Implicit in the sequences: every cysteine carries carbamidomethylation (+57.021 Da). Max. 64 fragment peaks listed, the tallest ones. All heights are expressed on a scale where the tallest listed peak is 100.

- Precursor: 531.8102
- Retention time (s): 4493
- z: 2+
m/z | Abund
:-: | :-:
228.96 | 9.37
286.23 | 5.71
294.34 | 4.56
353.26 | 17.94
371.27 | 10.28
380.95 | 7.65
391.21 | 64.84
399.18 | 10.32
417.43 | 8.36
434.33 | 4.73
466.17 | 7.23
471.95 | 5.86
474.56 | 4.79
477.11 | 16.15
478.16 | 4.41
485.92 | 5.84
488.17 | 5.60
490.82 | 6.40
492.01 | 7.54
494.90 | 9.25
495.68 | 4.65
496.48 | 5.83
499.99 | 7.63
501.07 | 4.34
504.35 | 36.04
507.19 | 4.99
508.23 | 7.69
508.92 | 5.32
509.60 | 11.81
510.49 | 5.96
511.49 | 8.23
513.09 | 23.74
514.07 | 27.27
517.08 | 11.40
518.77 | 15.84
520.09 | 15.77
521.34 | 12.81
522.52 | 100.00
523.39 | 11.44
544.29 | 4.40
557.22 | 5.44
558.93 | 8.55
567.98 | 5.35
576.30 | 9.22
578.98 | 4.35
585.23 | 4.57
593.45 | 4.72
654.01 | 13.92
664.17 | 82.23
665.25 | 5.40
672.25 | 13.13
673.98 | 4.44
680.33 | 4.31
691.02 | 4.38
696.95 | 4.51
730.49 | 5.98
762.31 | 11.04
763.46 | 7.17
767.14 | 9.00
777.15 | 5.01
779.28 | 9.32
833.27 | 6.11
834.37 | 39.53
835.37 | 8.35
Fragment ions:
228.96  b2
391.21  y3
399.18  b4
504.35  y4
522.52  precursor-H2O^2
664.17  y5
665.25  y5 iso1
672.25  b6
834.37  y7
835.37  y7 iso1
Suggested sequence: LDGLCIPLR[+6.0201] - firm
Mods: a heavy SILAC label on R9
Theoretical neutral mass: 1061.5999 Da
Mass error: +5.6 ppm
Bonds covered: 4 of 8
Taxon: Mus musculus
Order taken from the database: L1-D2, G3-L4, P7-R9

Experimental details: Sample source (organism): Mus musculus. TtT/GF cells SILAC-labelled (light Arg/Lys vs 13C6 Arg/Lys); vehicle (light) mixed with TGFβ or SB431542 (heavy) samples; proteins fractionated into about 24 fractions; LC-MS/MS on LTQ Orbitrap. Digestion of the proteins employed trypsin. Mass spectrometer used: LTQ Orbitrap. Fragment m/z values are accurate only to about 0.5.